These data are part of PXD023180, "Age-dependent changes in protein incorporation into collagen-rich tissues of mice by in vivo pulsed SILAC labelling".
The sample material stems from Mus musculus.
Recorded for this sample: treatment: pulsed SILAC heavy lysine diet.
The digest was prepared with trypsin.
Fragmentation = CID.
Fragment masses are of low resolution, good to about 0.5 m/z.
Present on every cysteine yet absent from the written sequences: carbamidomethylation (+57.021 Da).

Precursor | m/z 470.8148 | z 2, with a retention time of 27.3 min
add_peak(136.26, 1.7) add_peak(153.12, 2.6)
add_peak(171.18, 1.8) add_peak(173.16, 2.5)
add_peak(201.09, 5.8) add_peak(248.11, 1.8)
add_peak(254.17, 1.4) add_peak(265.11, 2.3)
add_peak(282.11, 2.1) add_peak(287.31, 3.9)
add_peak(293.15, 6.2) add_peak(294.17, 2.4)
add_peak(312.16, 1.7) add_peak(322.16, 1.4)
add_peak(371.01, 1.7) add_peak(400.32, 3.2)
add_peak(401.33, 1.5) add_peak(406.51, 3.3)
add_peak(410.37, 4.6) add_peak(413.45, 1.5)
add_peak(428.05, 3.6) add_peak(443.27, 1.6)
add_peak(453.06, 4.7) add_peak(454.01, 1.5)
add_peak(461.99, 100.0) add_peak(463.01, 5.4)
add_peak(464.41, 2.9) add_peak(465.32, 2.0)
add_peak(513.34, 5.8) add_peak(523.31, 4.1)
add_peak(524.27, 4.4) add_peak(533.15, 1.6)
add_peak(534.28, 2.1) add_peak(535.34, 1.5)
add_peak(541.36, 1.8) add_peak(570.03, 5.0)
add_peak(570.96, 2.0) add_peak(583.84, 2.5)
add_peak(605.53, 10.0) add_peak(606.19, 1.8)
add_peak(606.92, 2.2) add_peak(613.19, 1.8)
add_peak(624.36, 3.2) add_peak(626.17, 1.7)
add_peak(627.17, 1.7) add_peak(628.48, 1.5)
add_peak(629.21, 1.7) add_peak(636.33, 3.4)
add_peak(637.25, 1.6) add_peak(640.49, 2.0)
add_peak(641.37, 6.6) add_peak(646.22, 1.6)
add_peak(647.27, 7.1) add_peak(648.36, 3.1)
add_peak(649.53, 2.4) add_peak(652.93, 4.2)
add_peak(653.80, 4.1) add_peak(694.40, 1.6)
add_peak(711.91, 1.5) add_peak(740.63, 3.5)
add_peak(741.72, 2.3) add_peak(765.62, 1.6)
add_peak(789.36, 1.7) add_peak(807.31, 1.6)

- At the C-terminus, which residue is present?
  It is lysine (K).

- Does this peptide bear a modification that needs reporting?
  Yes, the peptide carries a heavy SILAC label on K7 and a heavy SILAC label on K8.

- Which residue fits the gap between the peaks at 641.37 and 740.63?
  It works out to 99.26, which fits valine (V) (residue mass 99.07).

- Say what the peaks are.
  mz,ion
153.12,y1
287.31,y2
400.32,y3
641.37,y5
740.63,y6
201.09,b2
624.36,y5-NH3
282.11,b3-H2O
523.31,b5-H2O
524.27,b5-NH3
636.33,b6-H2O
173.16,a2
461.99,parent-H2O^2

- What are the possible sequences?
  - EAVQLLK(+6.02)K(+6.02) (firm)

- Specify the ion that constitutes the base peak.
  m/z 461.99 is due to parent-H2O^2, that is, the whole peptide after loss of water.

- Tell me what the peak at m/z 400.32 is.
  m/z 400.32, ion y3, the last 3 residues (LKK), charge 1+.

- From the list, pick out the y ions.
  y1, y2, y3, y5 and y6.